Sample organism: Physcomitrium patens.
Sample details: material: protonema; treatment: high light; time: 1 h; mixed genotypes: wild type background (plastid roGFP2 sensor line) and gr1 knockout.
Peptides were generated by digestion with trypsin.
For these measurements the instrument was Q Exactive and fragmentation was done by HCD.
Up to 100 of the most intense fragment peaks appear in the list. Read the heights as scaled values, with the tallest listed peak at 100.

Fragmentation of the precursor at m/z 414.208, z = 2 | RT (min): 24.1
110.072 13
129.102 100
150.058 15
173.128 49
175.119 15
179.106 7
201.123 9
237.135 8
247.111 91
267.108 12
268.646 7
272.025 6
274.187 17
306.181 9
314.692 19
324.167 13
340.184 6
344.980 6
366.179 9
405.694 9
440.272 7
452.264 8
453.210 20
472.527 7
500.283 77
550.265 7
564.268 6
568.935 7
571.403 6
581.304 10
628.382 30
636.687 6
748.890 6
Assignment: KSVHEPM - 95%
Formula: C35H58N10O11S | Protein's organism: Physcomitrium patens | Order not fixed by the main ion series: K1-H4
Labelled peaks:
y1	150.058
y2	247.111
b4	452.264
b5	581.304
b5-NH3	564.268
precursor-NH3++	405.694
internal SVH	324.167
internal VHE	366.179
internal SVHE	453.210
imm. H	110.072